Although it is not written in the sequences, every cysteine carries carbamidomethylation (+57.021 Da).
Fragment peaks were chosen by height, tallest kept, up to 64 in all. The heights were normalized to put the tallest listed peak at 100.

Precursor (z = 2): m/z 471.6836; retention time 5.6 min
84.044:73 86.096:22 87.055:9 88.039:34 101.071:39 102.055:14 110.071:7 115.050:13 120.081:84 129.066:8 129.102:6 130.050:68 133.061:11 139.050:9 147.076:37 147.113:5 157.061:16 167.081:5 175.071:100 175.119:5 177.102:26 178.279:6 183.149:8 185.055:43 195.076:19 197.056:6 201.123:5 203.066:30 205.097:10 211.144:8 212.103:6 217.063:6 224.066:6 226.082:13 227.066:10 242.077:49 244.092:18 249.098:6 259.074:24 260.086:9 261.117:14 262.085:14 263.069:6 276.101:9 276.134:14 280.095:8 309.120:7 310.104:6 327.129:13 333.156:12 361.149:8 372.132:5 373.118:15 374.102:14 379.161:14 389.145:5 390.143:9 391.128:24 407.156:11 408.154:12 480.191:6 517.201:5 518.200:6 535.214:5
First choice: DSGFQM(ox)NQ [99%]
Formula: C37H55N11O16S | Error: -2.4 ppm | Matched intensity: 71% | Bond coverage: 6 of 7 | Taxon: Homo sapiens | Termini: one end was not made by the enzyme
Assigned peaks:
  175.071 a2
  120.081 F immonium
  84.044 Q-NH3 immonium
  130.050 y1-NH3
  242.077 b3-H2O
  185.055 b2-H2O
  101.071 Q immonium
  147.076 y1
  88.039 a1
  203.066 b2
  177.102 internal GF-CO
  391.128 y3-NH3
  244.092 y2-NH3
  276.134 internal FQ
  261.117 y2
  262.085 internal M(ox)N
  379.161 a4
  408.154 y3
  333.156 internal GFQ
  407.156 b4
  205.097 internal GF
  87.055 N immonium
  276.101 internal QM(ox)
  390.143 y3-H2O
  260.086 b3
  129.066 y1-H2O
  518.200 y4-H2O
  480.191 internal GFQM(ox)
  517.201 b5-H2O
  535.214 b5
  389.145 b4-H2O

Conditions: Source species: Homo sapiens. Recorded for this sample: material: conditioned medium; strain: follower subpopulation. The digest was prepared with trypsin. Fragment spectra were generated by HCD and measured on Thermo Orbitrap Fusion Lumos Tribrid.